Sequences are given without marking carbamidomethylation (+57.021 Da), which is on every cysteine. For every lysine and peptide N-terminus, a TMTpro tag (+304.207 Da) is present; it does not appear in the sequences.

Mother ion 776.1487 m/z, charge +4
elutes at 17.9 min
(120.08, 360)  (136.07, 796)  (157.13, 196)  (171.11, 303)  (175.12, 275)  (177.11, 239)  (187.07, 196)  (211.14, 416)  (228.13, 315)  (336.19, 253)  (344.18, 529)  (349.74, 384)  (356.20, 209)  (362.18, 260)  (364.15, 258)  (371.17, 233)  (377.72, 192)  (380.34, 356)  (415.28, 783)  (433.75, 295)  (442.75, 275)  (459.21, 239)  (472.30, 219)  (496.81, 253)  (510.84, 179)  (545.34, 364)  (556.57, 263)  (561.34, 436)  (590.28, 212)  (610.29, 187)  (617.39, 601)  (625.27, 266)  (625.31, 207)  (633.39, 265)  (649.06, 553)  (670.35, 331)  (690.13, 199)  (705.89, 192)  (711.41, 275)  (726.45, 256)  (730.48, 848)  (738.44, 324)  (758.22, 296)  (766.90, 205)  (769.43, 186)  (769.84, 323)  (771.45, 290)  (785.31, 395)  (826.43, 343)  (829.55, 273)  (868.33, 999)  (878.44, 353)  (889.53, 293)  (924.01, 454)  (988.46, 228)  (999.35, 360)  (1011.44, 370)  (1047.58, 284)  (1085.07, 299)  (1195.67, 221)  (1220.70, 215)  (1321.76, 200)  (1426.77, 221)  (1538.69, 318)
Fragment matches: 175.12 (y1 +R), 625.27 (y5), 785.31 (y6 +C), 1538.69 (y13), 769.84 (y13++), 617.39 (b4), 730.48 (b5 +I), 829.55 (b6 +V), 362.18 (y3-NH3), 344.18 (int(ITE)), 371.17 (int(PIC)), 459.21 (int(TEID)), 120.08 (imm. F), 136.07 (imm. Y)
Sequence: ALGAIVYITEIDPICALQACMDGFR, probability 90%
Monoisotopic mass: 3100.5720 Da; Intensity explained: 27%; From protein: S-adenosylhomocysteine hydrolase-like protein 1 (AHCYL1, O43865); Organism: Homo sapiens; Precursor neutral mass: 3100.566 Da; Order taken from the database: A1-A4, Y7-D12, P13-A19, M21-F24

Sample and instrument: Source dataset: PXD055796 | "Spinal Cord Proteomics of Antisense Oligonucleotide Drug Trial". Sample species: Homo sapiens. The sample: run type: fraction series; material: spinal cord tissue; extract: high-pH reversed-phase peptide fraction; fraction: 24. The proteins underwent trypsin digestion. The measurements used Orbitrap Astral as the mass spectrometer and HCD for fragmentation.